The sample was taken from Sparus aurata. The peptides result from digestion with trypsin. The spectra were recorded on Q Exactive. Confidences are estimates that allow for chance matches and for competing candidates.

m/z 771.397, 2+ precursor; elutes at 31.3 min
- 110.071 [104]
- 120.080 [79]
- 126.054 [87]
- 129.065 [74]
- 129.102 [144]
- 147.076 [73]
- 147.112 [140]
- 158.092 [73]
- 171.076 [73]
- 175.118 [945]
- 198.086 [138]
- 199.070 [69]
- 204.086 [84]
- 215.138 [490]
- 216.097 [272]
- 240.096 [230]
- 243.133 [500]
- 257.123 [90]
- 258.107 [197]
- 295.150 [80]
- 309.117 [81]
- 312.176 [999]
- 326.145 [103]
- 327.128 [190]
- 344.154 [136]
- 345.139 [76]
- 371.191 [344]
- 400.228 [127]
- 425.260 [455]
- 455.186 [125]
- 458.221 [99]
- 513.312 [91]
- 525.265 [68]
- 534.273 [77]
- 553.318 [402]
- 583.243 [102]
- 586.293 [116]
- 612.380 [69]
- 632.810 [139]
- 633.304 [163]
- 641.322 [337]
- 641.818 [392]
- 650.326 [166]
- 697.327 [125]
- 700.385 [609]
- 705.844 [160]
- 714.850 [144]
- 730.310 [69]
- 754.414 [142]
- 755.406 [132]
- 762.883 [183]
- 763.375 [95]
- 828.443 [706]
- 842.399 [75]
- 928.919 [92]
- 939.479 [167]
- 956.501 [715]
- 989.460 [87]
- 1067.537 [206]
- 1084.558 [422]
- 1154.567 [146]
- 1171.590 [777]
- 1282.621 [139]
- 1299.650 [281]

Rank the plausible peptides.
IEQSQQQFQIHR
Assignment confidence: very high, 99%

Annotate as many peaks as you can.
y2 at 312.176 | y1 at 175.118 | y9 at 1171.590 | y7 at 956.501 | y6 at 828.443 | y5 at 700.385 | b2 at 243.133 | a2 at 215.138 | y3 at 425.260 | y8 at 1084.558 | y4 at 553.318 | y10-NH3++ at 641.818 | b3 at 371.191 | y10-H2O++ at 641.322 | y10 at 1299.650 | int(QS) at 216.097 | int(EQ-H2O) at 240.096 | y8-NH3 at 1067.537 | int(EQ) at 258.107 | int(EQS-H2O) at 327.128 | precursor-NH3++ at 762.883 | y7-NH3 at 939.479 | y10++ at 650.326 | y11-H2O++ at 705.844 | y9-NH3 at 1154.567 | y11++ at 714.850 | y10-NH3 at 1282.621 | int(QS-H2O) at 198.086 | int(QSQ) at 344.154 | y9++ at 586.293 | imm H at 110.071 | int(QSQ-H2O) at 326.145 | b4 at 458.221 | int(QQ) at 257.123 | b8 at 989.460 | y2-NH3 at 295.150 | imm F at 120.080 | y8-NH3++ at 534.273 | int(EQS) at 345.139 | b7 at 842.399 | y1-NH3 at 158.092

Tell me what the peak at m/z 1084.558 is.
Assignment for m/z 1084.558: y8, i.e. the last 8 residues (QQQFQIHR), charge 1+.

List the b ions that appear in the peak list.
b2, b3, b4, b7 and b8.